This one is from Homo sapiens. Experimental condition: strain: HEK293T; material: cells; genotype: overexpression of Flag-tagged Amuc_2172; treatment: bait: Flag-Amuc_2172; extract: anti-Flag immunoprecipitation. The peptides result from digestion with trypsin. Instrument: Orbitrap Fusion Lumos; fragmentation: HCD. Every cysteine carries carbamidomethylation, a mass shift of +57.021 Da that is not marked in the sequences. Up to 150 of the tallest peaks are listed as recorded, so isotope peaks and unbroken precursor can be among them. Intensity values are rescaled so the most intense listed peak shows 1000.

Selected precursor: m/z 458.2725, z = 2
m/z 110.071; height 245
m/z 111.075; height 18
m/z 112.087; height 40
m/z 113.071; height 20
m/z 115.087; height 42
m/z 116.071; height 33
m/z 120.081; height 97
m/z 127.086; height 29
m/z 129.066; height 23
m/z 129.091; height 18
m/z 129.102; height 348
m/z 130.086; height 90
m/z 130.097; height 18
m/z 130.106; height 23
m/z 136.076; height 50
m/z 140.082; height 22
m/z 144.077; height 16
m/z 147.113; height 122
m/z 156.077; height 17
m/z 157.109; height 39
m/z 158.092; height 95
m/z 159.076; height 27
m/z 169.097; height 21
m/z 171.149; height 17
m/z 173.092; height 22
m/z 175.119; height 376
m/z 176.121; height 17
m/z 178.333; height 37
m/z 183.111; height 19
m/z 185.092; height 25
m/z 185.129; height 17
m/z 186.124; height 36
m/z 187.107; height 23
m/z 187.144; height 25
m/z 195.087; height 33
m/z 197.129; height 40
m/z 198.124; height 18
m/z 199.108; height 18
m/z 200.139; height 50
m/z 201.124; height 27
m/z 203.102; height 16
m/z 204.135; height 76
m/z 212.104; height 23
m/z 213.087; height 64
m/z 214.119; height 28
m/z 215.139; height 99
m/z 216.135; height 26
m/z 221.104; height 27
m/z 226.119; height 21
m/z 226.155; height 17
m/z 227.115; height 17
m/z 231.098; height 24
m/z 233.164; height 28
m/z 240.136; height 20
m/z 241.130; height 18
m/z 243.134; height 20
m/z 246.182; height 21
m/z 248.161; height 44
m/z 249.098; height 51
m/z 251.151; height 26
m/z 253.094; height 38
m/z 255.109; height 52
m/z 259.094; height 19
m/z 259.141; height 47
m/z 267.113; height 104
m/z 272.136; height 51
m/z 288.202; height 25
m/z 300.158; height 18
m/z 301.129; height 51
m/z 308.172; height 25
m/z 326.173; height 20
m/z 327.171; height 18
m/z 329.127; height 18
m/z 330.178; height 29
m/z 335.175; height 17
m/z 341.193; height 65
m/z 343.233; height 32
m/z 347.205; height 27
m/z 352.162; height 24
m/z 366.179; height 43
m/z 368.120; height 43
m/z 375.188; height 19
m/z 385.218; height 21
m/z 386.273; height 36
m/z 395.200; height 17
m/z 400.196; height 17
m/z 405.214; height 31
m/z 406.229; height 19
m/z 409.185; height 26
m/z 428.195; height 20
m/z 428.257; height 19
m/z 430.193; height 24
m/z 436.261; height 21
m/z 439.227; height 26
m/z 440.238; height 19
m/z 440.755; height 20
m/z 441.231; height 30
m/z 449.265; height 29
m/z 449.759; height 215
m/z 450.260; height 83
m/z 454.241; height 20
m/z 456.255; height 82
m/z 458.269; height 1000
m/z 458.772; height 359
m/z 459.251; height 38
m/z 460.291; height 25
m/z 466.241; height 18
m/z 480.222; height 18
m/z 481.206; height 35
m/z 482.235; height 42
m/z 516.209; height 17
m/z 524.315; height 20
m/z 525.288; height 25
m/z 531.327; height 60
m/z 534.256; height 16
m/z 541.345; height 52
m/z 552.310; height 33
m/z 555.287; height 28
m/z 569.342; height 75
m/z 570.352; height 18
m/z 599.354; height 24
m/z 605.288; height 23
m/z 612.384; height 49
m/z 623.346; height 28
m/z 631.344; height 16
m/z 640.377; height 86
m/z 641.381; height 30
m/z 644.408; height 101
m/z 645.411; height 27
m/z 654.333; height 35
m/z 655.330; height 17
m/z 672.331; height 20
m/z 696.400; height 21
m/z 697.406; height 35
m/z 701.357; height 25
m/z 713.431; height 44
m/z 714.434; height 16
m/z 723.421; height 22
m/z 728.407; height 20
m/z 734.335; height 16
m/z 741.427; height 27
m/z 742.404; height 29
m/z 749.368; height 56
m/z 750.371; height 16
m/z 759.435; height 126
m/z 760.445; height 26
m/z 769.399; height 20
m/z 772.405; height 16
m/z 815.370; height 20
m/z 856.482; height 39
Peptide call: RDIAIATR
Assignment confidence: high, 99%
Mods: none
Precursor mass error: +0.7 ppm
Bonds covered: 7 of 7
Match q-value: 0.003
Neutral mass: 914.530 Da
Peptide ends: one end was not made by the enzyme
Stretches of unproven order: none
Ions assigned: y1 = 175.12, y3 = 347.21, y4 = 460.29, y5 = 531.33, y6 = 644.41, y7 = 759.44, b2 = 272.14, b3 = 385.22, b4 = 456.26, b5 = 569.34, b6 = 640.38, b7 = 741.43, y1-H2O = 157.11, y1-NH3 = 158.09, y2-NH3 = 259.14, y3-NH3 = 330.18, y7-NH3 = 742.40, b2-NH3 = 255.11, b4-NH3 = 439.23, b5-NH3 = 552.31, b6-NH3 = 623.35, b7-H2O = 723.42, a5 = 541.35, a6 = 612.38, a7 = 713.43, precursor-H2O²⁺ = 449.27, precursor-NH3²⁺ = 449.76, internal DIA = 300.16, R-NH3 immonium = 112.09, y1+i = 176.12, precursor-NH3²⁺+i = 450.26, b6+i = 641.38, y6+i = 645.41, a7+i = 714.43, y7+i = 760.45